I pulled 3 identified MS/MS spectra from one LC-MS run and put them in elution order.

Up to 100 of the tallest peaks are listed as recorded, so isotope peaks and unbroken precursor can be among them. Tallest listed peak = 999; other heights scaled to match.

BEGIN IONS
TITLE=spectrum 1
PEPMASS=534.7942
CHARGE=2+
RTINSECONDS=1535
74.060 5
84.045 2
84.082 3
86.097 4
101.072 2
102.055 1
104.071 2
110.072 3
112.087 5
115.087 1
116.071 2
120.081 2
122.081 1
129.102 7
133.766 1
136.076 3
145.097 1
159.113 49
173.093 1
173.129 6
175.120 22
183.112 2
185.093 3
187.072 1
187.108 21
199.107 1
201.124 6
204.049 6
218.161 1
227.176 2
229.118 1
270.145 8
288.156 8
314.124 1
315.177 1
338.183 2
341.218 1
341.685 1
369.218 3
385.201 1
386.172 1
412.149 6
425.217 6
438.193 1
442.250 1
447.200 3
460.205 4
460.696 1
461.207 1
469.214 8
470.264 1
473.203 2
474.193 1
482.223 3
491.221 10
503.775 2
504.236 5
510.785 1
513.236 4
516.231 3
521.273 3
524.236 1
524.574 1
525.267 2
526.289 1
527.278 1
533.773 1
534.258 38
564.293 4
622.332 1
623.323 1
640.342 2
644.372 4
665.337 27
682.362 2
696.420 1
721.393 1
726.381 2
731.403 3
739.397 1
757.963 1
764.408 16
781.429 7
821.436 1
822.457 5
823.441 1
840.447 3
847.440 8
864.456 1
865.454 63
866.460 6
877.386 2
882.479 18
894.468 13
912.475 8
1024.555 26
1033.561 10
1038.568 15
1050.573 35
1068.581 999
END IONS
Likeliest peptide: SVTVTRSYR (0.90)
Matched intensity: 82%
Matched peaks:
y1: 175.120
y2: 338.183
y3: 425.217
y5: 682.362
y5^2: 341.685
y6: 781.429
y7: 882.479
b2: 187.108
b3: 288.156
b6: 644.372
b7: 731.403
b8: 894.468
y4-NH3: 564.293
y5-NH3: 665.337
y6-NH3: 764.408
y7-H2O: 864.456
y7-NH3: 865.454
b3-H2O: 270.145
b4-H2O: 369.218
b5-H2O: 470.264
a2: 159.113
parent-NH3^2: 526.289
parent: 1068.581
imm(T): 74.060
imm(R-NH3): 112.087
imm(Y): 136.076
y7-NH3 13C: 866.460

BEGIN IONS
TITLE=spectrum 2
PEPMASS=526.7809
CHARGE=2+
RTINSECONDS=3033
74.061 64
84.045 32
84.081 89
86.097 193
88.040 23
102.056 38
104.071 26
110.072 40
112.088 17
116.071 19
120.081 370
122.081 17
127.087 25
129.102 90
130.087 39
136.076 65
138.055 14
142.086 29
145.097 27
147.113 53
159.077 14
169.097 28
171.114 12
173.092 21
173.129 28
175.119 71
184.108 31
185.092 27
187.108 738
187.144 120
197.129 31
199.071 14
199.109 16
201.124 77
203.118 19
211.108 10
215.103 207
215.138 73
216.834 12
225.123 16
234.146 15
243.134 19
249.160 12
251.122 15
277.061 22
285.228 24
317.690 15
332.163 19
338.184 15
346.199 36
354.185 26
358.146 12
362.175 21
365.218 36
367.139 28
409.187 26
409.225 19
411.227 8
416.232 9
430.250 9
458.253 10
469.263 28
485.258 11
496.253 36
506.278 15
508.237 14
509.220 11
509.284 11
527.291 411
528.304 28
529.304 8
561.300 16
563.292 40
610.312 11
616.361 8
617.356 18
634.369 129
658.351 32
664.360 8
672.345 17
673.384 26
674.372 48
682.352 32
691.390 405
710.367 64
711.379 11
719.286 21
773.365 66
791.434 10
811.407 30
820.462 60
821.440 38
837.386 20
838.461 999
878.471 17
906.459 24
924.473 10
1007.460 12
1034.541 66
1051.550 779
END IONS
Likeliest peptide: DVFGPRFSK (0.99)
Matched intensity: 51%
Matched peaks:
y1: 147.113
y2: 234.146
y5: 634.369
y5^2: 317.690
y6: 691.390
y6^2: 346.199
y7: 838.461
y8^2: 469.263
b2: 215.103
b3: 362.175
b6: 672.345
b8: 906.459
y1-H2O: 129.102
y1-NH3: 130.087
y5-H2O: 616.361
y6-H2O: 673.384
y6-NH3: 674.372
y7-H2O: 820.462
y7-NH3: 821.440
y7-NH3^2: 411.227
a1: 88.040
a2: 187.108
FGPR internal: 458.253
imm(K-NH3): 84.081
imm(R-NH3): 112.088
imm(F): 120.081

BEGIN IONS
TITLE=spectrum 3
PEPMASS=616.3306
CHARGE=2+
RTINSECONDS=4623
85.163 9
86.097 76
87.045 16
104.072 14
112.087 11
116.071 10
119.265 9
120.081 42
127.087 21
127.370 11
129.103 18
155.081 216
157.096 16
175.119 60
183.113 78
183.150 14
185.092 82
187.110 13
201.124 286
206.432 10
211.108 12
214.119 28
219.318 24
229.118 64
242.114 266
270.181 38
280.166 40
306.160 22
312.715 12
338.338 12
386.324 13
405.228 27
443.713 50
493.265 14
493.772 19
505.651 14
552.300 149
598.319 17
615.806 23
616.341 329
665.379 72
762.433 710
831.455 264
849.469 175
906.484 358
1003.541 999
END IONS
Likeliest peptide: EVPGSPIFVMR (0.99)
Matched intensity: 83%
Matched peaks:
y1: 175.119
y2: 306.160
y3: 405.228
y4: 552.300
y5: 665.379
y6: 762.433
y7: 849.469
y8: 906.484
y9: 1003.541
b2: 229.118
y7-H2O: 831.455
y9-H2O^2: 493.265
b2-H2O: 211.108
a2: 201.124
PG-CO internal: 127.087
PG internal: 155.081
SP-CO internal: 157.096
SP internal: 185.092
PGS internal: 242.114
imm(L/I): 86.097
imm(R-NH3): 112.087
imm(F): 120.081

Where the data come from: organism=Homo sapiens. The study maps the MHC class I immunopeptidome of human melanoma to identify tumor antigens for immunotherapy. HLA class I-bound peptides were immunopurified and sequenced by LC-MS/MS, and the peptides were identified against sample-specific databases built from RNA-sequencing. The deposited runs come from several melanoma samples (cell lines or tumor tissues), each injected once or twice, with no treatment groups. Experimental condition: extract: MHC class I immunoprecipitated peptides. Keep in mind that nobody digested this sample with a protease before measuring it. The mass spectrometer used for acquisition was orbitrap.